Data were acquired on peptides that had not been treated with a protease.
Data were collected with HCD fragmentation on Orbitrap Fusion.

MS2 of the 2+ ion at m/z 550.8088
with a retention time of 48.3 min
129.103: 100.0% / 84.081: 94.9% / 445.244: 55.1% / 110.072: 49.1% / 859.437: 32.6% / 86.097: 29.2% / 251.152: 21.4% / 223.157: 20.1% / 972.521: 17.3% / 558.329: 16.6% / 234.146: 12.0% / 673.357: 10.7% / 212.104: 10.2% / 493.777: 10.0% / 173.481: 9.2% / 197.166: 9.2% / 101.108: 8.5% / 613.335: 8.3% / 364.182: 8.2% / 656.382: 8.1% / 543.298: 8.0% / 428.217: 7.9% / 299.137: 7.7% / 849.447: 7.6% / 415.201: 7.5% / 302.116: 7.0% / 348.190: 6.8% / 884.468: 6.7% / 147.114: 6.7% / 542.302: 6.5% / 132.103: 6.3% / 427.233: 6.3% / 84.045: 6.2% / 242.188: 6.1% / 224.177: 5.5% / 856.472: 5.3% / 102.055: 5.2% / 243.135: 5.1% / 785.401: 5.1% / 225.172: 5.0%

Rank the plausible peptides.
KLWDIPNSK, probability 99%

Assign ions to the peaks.
y(1) 147.11, y(2) 234.15, y(3) 348.19, y(4) 445.24, y(5) 558.33, y(6) 673.36, y(7) 859.44, y(8) 972.52, b(2) 242.19, b(4) 543.30, b(5) 656.38, y(1)-18 129.10, y(4)-18 427.23, y(4)-17 428.22, b(2)-18 224.18, a(1) 101.11, p-17(2+) 542.30, int PNS 299.14, int LWD 415.20, imm. K-17 84.08, imm. L/I 86.10